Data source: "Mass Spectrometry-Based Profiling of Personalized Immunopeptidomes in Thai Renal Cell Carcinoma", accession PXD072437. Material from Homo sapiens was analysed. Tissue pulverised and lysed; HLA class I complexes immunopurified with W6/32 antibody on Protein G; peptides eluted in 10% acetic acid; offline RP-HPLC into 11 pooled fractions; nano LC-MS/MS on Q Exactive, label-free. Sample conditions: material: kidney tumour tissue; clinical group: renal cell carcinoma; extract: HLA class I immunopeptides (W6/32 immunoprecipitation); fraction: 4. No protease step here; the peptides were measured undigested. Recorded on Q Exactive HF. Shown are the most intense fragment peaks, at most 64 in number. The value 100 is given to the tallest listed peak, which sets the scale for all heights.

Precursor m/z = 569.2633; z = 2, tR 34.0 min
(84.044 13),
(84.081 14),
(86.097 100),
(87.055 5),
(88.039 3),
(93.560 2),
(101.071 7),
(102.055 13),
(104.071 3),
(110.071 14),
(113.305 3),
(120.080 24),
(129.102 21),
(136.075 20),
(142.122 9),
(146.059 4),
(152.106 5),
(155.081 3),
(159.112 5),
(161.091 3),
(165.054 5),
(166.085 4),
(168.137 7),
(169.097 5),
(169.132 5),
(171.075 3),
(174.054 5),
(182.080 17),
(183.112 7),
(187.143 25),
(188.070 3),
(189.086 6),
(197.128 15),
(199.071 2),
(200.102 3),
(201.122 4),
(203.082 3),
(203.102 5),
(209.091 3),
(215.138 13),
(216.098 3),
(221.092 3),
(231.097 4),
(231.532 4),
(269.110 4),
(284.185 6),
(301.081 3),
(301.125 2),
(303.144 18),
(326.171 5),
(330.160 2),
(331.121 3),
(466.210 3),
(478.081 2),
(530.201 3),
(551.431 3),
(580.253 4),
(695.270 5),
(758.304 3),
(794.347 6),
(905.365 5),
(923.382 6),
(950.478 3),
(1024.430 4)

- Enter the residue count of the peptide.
  9 residues.

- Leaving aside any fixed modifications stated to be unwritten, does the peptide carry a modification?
  No reportable modification.

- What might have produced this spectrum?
  LTEVDNYHF
How sure: 0.99

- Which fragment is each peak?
  84.044 -> E-H2O immonium, 86.097 -> L/I immonium, 87.055 -> N immonium, 88.039 -> D immonium, 102.055 -> E immonium, 110.071 -> H immonium, 120.080 -> F immonium, 136.075 -> Y immonium, 166.085 -> y_1, 187.143 -> a_2, 197.128 -> b_2-H2O, 203.102 -> int TE-CO, 215.138 -> b_2, 231.097 -> int TE, 301.125 -> int YH, 303.144 -> y_2, 326.171 -> b_3-H2O, 330.160 -> int TEV, 466.210 -> y_3, 530.201 -> int DNYH, 580.253 -> y_4, 695.270 -> y_5, 794.347 -> y_6, 905.365 -> y_7-H2O, 923.382 -> y_7, 1024.430 -> y_8